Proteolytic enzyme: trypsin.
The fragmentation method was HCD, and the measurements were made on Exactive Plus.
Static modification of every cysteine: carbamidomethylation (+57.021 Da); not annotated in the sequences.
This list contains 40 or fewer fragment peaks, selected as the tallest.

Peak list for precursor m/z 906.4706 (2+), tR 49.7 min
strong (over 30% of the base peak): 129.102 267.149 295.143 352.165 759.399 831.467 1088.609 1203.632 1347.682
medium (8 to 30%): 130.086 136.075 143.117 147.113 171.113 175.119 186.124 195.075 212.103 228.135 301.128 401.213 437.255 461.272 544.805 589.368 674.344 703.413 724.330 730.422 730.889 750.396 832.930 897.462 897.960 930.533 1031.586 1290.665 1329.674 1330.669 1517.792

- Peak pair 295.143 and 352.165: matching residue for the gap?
  Observed difference: 57.022. Matching residue: glycine (G). Residue mass: 57.021.

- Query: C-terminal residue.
  K (lysine).

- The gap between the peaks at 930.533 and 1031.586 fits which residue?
  With a residue mass of 101.048, threonine (T) matches the gap of 101.053.

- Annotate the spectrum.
  * 147.113 = y(1) +K
* 461.272 = y(4) +NSI
* 589.368 = y(5) +K
* 703.413 = y(6) +N
* 831.467 = y(8) +GA
* 930.533 = y(9) +V
* 1031.586 = y(10) +T
* 1088.609 = y(11) +G
* 544.805 = y(11)++
* 1203.632 = y(12) +D
* 1290.665 = y(13) +S
* 1347.682 = y(14) +G
* 674.344 = y(14)++
* 730.889 = y(15)++ +L
* 1517.792 = y(16) +G
* 759.399 = y(16)++
* 832.930 = y(17)++ +F
* 295.143 = b(2) +FF
* 352.165 = b(3) +G
* 724.330 = b(7)
* 129.102 = y(1)-H2O
* 130.086 = y(1)-NH3
* 1329.674 = y(14)-H2O
* 1330.669 = y(14)-NH3
* 750.396 = y(16)-H2O++
* 267.149 = a(2)
* 897.462 = parent-H2O++
* 897.960 = parent-NH3++
* 143.117 = internal GL-CO
* 171.113 = internal GL
* 228.135 = internal GLG

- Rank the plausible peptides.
  FFGLGSDGTVGANKNSIK
Estimated confidence: 0.99